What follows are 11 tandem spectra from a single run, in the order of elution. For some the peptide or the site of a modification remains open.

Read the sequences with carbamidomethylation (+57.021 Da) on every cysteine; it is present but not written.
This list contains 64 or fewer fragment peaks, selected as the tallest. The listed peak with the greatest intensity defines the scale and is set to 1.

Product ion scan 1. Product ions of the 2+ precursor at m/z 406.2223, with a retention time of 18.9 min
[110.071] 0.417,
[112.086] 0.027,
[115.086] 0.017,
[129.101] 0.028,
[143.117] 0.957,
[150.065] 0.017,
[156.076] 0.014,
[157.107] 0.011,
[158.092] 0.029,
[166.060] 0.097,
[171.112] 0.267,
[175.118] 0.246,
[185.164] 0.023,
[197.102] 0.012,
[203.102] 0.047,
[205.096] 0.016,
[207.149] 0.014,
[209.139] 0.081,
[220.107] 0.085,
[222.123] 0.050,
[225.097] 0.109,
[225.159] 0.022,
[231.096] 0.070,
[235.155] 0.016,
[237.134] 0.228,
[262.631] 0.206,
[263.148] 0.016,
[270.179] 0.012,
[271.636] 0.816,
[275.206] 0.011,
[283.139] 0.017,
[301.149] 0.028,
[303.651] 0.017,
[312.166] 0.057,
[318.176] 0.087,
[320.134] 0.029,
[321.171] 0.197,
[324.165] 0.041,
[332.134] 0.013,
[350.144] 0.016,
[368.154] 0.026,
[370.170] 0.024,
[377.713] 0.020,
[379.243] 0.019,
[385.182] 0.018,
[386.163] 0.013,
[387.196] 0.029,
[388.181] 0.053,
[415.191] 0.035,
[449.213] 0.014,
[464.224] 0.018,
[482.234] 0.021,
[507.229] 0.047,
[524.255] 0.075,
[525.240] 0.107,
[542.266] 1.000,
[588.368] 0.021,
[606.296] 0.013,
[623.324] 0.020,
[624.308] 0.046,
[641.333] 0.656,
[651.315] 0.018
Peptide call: GIVHSE(me)R (strong)
Explained intensity: 89% | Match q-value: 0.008 | Order not shown by the fragments: H4-S5
Labelled peaks: 110.071 = imm H, 112.086 = imm R-NH3, 143.117 = a2, 157.107 = y1-H2O, 158.092 = y1-NH3, 171.112 = b2, 175.118 = y1, 197.102 = internal-HS-CO, 203.102 = internal-SE(me)-CO, 209.139 = internal-VH-CO, 225.097 = internal-HS, 231.096 = internal-SE(me), 237.134 = internal-VH, 262.631 = y4-H2O 2+, 270.179 = b3, 271.636 = y4 2+, 301.149 = y2-NH3, 312.166 = y5-H2O 2+, 318.176 = y2, 321.171 = y5 2+, 324.165 = internal-VHS, 350.144 = internal-HSE(me)-H2O, 368.154 = internal-HSE(me), 377.713 = y6 2+, 387.196 = y3-H2O, 388.181 = y3-NH3, 524.255 = y4-H2O, 525.240 = y4-NH3, 542.266 = y4, 623.324 = y5-H2O, 624.308 = y5-NH3, 641.333 = y5

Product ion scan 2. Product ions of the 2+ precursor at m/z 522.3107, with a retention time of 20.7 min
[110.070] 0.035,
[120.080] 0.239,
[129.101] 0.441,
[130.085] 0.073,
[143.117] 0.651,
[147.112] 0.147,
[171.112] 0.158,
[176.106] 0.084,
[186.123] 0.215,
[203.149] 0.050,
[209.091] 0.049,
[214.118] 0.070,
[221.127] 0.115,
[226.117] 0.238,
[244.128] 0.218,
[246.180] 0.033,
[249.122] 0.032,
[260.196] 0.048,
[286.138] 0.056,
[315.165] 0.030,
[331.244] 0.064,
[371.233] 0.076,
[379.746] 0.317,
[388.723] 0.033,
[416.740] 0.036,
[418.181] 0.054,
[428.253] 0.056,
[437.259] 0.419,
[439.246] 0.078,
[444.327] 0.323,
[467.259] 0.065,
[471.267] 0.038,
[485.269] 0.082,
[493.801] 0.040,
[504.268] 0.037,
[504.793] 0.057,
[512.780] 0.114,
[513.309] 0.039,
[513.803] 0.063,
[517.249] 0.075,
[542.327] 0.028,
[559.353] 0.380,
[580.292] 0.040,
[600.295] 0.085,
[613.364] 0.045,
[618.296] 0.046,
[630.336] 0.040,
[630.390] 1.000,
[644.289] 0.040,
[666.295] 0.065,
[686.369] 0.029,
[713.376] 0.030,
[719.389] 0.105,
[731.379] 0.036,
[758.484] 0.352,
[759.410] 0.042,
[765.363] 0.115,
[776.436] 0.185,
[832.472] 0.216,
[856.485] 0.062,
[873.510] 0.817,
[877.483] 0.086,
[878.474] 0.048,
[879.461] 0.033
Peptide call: GIDKADIKR(me2) (strong)
Explained intensity: 64% | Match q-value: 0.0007 | Order not shown by the fragments: none
Labelled peaks: 143.117 = a2, 171.112 = b2, 186.123 = y1-NH3, 203.149 = y1, 244.128 = internal-DK, 286.138 = b3, 315.165 = internal-DKA, 331.244 = y2, 371.233 = y6-NH3 2+, 379.746 = y6 2+, 428.253 = y7-H2O 2+, 437.259 = y7 2+, 444.327 = y3, 467.259 = b5-H2O, 485.269 = b5, 493.801 = y8 2+, 513.309 = prec-H2O 2+, 513.803 = prec-NH3 2+, 542.327 = y4-NH3, 559.353 = y4, 600.295 = b6, 613.364 = y5-NH3, 630.390 = y5, 713.376 = b7, 758.484 = y6, 856.485 = y7-NH3, 873.510 = y7

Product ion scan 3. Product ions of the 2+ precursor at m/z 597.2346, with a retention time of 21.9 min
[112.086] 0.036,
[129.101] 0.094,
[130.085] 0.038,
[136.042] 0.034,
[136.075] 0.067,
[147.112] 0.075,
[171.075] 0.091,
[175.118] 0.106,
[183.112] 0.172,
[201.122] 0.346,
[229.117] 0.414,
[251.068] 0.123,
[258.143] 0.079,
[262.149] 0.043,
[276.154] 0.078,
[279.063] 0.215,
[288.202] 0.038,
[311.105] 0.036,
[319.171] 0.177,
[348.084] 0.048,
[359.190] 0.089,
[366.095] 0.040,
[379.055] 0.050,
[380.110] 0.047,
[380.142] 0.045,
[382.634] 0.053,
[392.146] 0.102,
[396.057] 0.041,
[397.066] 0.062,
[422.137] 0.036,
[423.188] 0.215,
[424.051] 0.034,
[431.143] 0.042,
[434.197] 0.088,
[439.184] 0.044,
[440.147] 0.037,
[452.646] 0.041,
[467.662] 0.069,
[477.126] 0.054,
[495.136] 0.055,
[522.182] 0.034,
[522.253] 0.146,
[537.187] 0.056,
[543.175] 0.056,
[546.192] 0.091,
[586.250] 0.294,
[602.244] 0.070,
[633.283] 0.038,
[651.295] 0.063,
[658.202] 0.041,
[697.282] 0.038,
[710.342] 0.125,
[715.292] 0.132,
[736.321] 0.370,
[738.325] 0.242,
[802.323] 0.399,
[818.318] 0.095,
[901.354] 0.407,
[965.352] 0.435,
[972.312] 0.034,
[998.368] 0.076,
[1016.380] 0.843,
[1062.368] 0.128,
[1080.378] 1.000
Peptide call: IDM(diox)SEYM(ox)EK (strong)
Explained intensity: 74% | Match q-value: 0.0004 | Order not shown by the fragments: none
Labelled peaks: 129.101 = y1-H2O, 130.085 = y1-NH3, 136.075 = imm Y, 147.112 = y1, 201.122 = a2, 229.117 = b2, 251.068 = internal-M(diox)S, 258.143 = y2-H2O, 276.154 = y2, 279.063 = internal-DM(diox), 311.105 = internal-YM(ox), 348.084 = internal-DM(diox)S-H2O, 359.190 = y3-CH4SO, 366.095 = internal-DM(diox)S, 380.110 = internal-M(diox)SE, 380.142 = internal-SEY, 392.146 = b3, 422.137 = internal-EYM(ox)-H2O, 423.188 = y3, 440.147 = internal-EYM(ox), 495.136 = internal-DM(diox)SE, 522.253 = y4-CH4SO, 543.175 = internal-M(diox)SEY, 586.250 = y4, 651.295 = y5-CH4SO, 697.282 = y5-H2O, 715.292 = y5, 738.325 = y6-CH4SO, 802.323 = y6, 901.354 = y7-CH4SO, 965.352 = y7, 1016.380 = y8-CH4SO, 1062.368 = y8-H2O, 1080.378 = y8

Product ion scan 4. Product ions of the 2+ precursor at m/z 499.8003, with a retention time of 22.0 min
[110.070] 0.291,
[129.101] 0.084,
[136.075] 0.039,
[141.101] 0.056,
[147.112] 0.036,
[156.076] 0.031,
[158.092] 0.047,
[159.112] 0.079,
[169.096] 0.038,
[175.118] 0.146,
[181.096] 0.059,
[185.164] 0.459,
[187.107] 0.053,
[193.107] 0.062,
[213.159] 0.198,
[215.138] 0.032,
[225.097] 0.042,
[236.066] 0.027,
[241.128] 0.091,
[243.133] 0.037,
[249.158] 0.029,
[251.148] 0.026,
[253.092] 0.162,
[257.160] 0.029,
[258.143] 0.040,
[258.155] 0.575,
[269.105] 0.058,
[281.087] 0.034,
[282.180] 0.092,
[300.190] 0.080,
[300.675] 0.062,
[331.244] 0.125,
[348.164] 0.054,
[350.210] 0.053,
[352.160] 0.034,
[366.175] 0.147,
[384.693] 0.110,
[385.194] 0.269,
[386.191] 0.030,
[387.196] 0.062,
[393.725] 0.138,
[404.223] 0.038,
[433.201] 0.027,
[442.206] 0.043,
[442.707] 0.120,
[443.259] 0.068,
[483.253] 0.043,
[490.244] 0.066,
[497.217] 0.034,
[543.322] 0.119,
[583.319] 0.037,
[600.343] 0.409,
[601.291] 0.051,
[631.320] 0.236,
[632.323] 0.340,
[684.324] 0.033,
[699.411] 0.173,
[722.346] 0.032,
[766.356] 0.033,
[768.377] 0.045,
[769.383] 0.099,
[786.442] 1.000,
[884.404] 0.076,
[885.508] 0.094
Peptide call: IVSVGPDR(me2)K (strong)
Explained intensity: 46% | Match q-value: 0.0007 | Order not shown by the fragments: P6-D7
Labelled peaks: 129.101 = y1-H2O, 147.112 = y1, 159.112 = internal-VS-CO, 169.096 = internal-VS-H2O, 185.164 = a2, 187.107 = internal-VS, 213.159 = b2, 282.180 = b3-H2O, 300.190 = b3, 300.675 = y5 2+, 331.244 = y2, 350.210 = y6 2+, 393.725 = y7 2+, 443.259 = y8 2+, 543.322 = y4, 583.319 = y5-NH3, 600.343 = y5, 699.411 = y6, 786.442 = y7, 885.508 = y8

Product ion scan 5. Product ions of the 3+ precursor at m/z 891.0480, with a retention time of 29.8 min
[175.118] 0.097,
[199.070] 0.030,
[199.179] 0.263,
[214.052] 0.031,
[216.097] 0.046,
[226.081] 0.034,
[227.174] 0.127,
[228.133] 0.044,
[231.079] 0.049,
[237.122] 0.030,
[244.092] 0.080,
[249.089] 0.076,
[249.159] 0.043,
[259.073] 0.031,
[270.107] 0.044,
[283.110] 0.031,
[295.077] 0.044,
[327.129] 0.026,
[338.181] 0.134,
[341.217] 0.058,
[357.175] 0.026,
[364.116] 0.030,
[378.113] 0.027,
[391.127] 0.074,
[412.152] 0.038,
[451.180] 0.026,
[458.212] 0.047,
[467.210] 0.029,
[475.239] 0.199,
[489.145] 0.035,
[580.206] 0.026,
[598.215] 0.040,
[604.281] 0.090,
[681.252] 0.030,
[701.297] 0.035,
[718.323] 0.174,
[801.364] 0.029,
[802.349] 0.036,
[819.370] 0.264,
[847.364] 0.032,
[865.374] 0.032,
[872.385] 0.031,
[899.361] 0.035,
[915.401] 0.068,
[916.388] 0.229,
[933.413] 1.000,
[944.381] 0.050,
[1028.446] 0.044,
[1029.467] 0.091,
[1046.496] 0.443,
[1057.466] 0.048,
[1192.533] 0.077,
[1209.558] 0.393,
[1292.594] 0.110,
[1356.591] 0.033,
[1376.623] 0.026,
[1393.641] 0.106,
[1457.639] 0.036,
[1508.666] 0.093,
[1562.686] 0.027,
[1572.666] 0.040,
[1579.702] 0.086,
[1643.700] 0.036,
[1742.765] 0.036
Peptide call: ILNEM(diox)MTYADTM(ox)YINTNEHYR (weak) or ILNEMM(diox)TYADTM(ox)YINTNEHYR (weak)
Labelled peaks for the first candidate: 175.118 = y1, 199.179 = a2, 216.097 = internal-NT, 226.081 = internal-NE-H2O, 227.174 = b2, 228.133 = internal-LN, 231.079 = internal-TM(ox)-H2O, 244.092 = internal-NE, 249.089 = internal-TM(ox), 295.077 = internal-M(diox)M, 338.181 = y2, 341.217 = b3, 357.175 = internal-LNE, 364.116 = internal-DTM(ox), 412.152 = internal-TM(ox)Y, 451.180 = internal-TYAD, 458.212 = y3-NH3, 467.210 = y7 2+, 475.239 = y3, 604.281 = y4, 701.297 = y5-NH3, 718.323 = y5, 801.364 = y6-H2O, 802.349 = y6-NH3, 819.370 = y6, 847.364 = b7-H2O, 865.374 = b7, 915.401 = y7-H2O, 916.388 = y7-NH3, 933.413 = y7, 1028.446 = b8, 1029.467 = y8-NH3, 1046.496 = y8, 1192.533 = y9-NH3, 1209.558 = y9, 1292.594 = y10-CH4SO, 1356.591 = y10, 1393.641 = y11-CH4SO, 1457.639 = y11, 1508.666 = y12-CH4SO, 1572.666 = y12, 1579.702 = y13-CH4SO, 1643.700 = y13, 1742.765 = y14-CH4SO

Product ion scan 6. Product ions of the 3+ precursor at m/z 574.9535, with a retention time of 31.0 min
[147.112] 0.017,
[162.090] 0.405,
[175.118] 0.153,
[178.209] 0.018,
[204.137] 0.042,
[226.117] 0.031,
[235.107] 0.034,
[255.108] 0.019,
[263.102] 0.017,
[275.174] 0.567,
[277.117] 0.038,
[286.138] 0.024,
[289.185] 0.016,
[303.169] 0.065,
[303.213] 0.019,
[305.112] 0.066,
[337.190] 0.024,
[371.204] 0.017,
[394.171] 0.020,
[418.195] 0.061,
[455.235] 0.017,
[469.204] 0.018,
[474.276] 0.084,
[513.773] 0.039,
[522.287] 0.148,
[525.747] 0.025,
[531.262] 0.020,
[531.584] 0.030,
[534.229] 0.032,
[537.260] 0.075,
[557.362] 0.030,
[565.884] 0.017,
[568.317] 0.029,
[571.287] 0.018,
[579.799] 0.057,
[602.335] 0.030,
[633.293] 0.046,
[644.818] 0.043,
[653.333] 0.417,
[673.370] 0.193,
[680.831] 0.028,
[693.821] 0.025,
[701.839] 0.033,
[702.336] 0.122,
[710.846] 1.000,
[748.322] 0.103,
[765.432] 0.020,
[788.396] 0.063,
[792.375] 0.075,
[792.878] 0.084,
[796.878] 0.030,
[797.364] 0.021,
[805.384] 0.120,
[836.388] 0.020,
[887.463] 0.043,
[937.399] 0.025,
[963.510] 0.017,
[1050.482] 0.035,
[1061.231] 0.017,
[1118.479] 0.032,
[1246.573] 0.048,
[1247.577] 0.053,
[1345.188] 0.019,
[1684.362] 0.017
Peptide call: (+26)-LYDFDRVDAQGNKR (moderate)
Labelled peaks: 175.118 = y1, 235.107 = internal-DF-CO, 263.102 = internal-DF, 275.174 = a2, 286.138 = internal-VDA, 303.169 = b2, 303.213 = y2, 337.190 = y6 2+, 371.204 = internal-DRV, 418.195 = b3, 474.276 = y4, 513.773 = y9-NH3 2+, 522.287 = y9 2+, 525.747 = b8 2+, 534.229 = internal-DFDR, 571.287 = y10-NH3 2+, 579.799 = y10 2+, 602.335 = y5, 644.818 = y11-NH3 2+, 653.333 = y11 2+, 673.370 = y6, 701.839 = y12-H2O 2+, 702.336 = y12-NH3 2+, 710.846 = y12 2+, 788.396 = y7, 792.375 = y13 2+, 792.878 = y13 2+ M+1, 836.388 = b6, 887.463 = y8, 1050.482 = b8

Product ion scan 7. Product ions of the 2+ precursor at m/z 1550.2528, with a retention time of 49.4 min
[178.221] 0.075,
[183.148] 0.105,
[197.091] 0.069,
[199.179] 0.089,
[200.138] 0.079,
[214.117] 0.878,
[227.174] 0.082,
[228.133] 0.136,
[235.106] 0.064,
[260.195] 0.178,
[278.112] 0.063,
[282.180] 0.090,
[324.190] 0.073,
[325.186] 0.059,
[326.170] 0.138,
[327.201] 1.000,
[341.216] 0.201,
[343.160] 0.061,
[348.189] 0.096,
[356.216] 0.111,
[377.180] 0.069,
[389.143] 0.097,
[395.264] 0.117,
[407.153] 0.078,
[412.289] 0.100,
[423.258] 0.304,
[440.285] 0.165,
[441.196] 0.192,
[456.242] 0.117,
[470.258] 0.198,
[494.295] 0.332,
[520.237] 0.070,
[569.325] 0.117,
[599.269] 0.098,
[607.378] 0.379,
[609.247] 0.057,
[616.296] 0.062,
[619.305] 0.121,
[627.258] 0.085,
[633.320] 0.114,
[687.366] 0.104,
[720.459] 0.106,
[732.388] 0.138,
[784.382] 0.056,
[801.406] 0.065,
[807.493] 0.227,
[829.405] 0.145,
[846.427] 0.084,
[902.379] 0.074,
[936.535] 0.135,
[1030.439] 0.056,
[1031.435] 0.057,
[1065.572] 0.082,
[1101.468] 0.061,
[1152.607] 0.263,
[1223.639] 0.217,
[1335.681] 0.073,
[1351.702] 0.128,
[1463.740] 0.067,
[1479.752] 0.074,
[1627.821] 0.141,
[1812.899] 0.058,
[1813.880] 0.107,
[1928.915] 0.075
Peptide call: VNLIEYNPIDDGEFQQASEESILAYIK as its M+1 isotope (strong) or VNLIEYNPIDDGEFQ(deam)QASEESILAYIK (very weak)
Explained intensity: 77% | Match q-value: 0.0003 | Order not shown by the fragments: V1-N2, P8-D11, G12-F14, I26-K27
Labelled peaks for the first candidate: 197.091 = b2-NH3, 199.179 = internal-LI-CO, 200.138 = internal-NL-CO, 214.117 = b2, 227.174 = internal-LI, 228.133 = internal-NL, 235.106 = internal-AY, 260.195 = y2, 278.112 = internal-YN, 325.186 = internal-NPI, 326.170 = internal-PID, 327.201 = b3, 341.216 = internal-NLI, 348.189 = internal-LAY, 356.216 = internal-LIE, 389.143 = internal-EYN-H2O, 407.153 = internal-EYN, 412.289 = a4, 423.258 = y3, 440.285 = b4, 441.196 = internal-PIDD, 470.258 = internal-NLIE, 494.295 = y4, 520.237 = internal-IEYN, 569.325 = b5, 607.378 = y5, 627.258 = internal-PIDDGE, 720.459 = y6, 732.388 = b6, 807.493 = y7, 829.405 = b7-NH3, 846.427 = b7, 936.535 = y8, 1065.572 = y9, 1152.607 = y10, 1223.639 = y11, 1351.702 = y12, 1479.752 = y13, 1812.899 = y16

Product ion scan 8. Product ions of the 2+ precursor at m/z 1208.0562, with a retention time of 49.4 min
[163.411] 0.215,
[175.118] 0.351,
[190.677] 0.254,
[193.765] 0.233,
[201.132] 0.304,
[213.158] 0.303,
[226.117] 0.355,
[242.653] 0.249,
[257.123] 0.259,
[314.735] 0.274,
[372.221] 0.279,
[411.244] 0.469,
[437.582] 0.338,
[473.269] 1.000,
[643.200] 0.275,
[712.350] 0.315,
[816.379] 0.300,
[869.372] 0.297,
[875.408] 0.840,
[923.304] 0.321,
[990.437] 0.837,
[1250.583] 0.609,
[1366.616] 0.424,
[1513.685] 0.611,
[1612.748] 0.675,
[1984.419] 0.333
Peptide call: LVN(deam)SMQEVFDFIDYWDVHR as its M+1 isotope (weak) or LVNSMQ(deam)EVFDFIDYWDVHR as its M+1 isotope (very weak) or LVNSMQEVFDFIDYWDVHR as its M+2 isotope (very weak)
Labelled peaks for the first candidate: 175.118 = y1, 213.158 = b2, 411.244 = y3, 712.350 = y5, 875.408 = y6, 990.437 = y7, 1250.583 = y9

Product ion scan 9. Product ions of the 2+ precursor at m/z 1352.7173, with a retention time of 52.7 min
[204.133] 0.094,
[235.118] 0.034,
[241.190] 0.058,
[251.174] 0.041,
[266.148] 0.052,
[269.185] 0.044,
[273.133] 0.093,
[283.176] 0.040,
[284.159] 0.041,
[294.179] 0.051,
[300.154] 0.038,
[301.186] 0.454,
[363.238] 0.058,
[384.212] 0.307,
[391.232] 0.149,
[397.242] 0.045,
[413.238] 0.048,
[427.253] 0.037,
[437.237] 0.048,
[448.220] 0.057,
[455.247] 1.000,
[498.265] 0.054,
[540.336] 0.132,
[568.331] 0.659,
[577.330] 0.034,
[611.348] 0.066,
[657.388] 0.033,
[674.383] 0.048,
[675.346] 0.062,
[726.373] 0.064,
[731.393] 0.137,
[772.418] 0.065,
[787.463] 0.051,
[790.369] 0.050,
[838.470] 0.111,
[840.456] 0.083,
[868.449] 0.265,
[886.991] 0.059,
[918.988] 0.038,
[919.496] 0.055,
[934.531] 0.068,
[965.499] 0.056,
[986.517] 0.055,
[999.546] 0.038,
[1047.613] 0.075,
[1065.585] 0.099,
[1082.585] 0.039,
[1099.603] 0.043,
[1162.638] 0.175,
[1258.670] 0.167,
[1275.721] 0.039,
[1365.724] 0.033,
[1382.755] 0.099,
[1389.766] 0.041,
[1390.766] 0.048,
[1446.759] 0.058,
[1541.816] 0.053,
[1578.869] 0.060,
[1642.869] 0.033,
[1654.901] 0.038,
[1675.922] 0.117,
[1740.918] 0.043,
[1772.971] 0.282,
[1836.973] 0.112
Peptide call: (ac)-LLDAIYHPPPVPSVIFLDLNM(ox)PGK (strong)
Explained intensity: 77% | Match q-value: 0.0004 | Order not shown by the fragments: L1-L2, P10-V11, P12-V14, F16-L17, L19-N20, G23-K24
Labelled peaks: 204.133 = y2, 235.118 = internal-HP, 241.190 = a2, 251.174 = b2-H2O, 269.185 = b2, 283.176 = y3-H2O, 284.159 = y3-NH3, 294.179 = internal-PPV, 300.154 = internal-LDA, 301.186 = y3, 384.212 = b3, 391.232 = internal-PPPV, 397.242 = internal-PSVI, 413.238 = internal-LDAI, 427.253 = a4, 437.237 = b4-H2O, 448.220 = y4, 455.247 = b4, 498.265 = y5-CH4SO, 540.336 = a5, 568.331 = b5, 577.330 = internal-PPVPSV, 611.348 = y6-CH4SO, 657.388 = internal-PSVIFL, 675.346 = y6, 726.373 = y7-CH4SO, 731.393 = b6, 790.369 = y7, 840.456 = a7, 868.449 = b7, 886.991 = y17-CH4SO 2+, 918.988 = y17 2+, 919.496 = y17 2+ M+1, 965.499 = b8, 1099.603 = y10-CH4SO, 1258.670 = b11, 1382.755 = y13-CH4SO, 1446.759 = y13, 1541.816 = b14, 1578.869 = y15-CH4SO, 1642.869 = y15, 1654.901 = b15, 1675.922 = y16-CH4SO, 1836.973 = y17

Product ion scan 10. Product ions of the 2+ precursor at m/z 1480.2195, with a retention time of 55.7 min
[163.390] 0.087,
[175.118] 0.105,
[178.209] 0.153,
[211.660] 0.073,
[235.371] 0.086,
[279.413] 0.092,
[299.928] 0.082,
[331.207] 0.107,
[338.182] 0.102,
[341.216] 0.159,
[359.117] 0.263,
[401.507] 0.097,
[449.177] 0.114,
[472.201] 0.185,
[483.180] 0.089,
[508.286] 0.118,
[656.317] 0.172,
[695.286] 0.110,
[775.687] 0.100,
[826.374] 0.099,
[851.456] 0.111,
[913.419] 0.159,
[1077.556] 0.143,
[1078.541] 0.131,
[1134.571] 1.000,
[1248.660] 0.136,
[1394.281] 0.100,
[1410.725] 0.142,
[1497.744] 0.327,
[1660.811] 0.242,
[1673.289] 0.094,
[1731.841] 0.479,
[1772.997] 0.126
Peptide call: N(deam)ENLLAEGATTIAYSYIGPELTEAVYR (moderate) or NEN(deam)LLAEGATTIAYSYIGPELTEAVYR (very weak)
Labelled peaks for the first candidate: 175.118 = y1, 338.182 = y2, 341.216 = internal-NLL, 359.117 = b3, 472.201 = b4, 508.286 = y4, 656.317 = b6, 851.456 = y7, 913.419 = b9, 1077.556 = y9, 1134.571 = y10, 1410.725 = y12, 1497.744 = y13, 1660.811 = y14, 1731.841 = y15

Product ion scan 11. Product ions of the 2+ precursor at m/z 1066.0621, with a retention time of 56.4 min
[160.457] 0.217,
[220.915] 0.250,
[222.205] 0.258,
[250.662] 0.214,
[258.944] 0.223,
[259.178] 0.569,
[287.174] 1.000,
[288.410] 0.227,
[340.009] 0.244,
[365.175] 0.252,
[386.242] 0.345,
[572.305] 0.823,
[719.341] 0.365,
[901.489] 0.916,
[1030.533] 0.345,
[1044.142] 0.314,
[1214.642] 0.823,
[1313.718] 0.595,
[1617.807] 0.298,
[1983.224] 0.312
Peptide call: (+26)-LFVEGM(ox)VVAIEPMINLGTR (weak)
Labelled peaks: 259.178 = a2, 287.174 = b2, 386.242 = b3, 572.305 = b5, 719.341 = b6, 901.489 = y8, 1030.533 = y9, 1214.642 = y11, 1313.718 = y12

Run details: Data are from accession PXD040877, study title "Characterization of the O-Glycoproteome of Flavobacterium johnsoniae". The sample was prepared from Flavobacterium johnsoniae UW101. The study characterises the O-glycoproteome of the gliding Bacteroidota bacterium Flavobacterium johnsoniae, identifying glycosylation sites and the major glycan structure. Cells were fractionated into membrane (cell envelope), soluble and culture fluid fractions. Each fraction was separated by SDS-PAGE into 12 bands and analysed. Sample details: strain: UW101; material: soluble fraction; extract: SDS-PAGE gel bands, trypsin digest. Protease: trypsin. Instrument = Orbitrap Fusion Lumos.